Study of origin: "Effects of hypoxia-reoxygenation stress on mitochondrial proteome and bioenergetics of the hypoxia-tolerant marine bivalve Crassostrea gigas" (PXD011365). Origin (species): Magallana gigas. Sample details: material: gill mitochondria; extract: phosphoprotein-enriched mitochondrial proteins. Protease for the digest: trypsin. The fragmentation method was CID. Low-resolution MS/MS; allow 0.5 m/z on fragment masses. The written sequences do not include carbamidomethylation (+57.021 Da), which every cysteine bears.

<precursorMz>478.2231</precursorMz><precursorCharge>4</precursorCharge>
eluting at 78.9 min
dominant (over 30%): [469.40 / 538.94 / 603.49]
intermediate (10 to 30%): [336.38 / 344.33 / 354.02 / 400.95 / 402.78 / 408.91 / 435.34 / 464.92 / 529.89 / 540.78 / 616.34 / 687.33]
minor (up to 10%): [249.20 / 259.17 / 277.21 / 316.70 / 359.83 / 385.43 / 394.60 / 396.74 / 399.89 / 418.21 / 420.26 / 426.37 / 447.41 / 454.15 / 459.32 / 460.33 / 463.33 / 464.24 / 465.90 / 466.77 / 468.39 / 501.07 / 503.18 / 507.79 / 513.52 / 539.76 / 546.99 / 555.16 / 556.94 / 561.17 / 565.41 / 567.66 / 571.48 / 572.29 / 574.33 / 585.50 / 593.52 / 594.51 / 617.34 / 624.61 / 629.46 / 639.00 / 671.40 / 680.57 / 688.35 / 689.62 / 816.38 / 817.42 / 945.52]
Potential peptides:
1. EGGKFDAEEFEVHPYR 0.99
Mods: none | Elemental formula: C86H120N22O28 | Theoretical neutral mass: 1908.8642 Da | Precursor error: -0.5 ppm | Intensity explained: 52% | Taxon: Magallana gigas | Neutral mass: 1908.863 Da
Marked peaks: {"435.34": "y3", "572.29": "y4", "671.40": "y5", "336.38": "y5^2", "400.95": "y6^2", "538.94": "y8^2", "359.83": "y8^3", "603.49": "y9^2", "402.78": "y9^3", "639.00": "y10^2", "426.37": "y10^3", "464.92": "y11^3", "529.89": "y8-H2O^2", "616.34": "b6-H2O", "816.38": "b8-H2O", "408.91": "b8-H2O^2", "594.51": "y15^3 or y9-H2O^2", "687.33": "b7-H2O or y11-H2O^2", "817.42": "b8-H2O M+1"}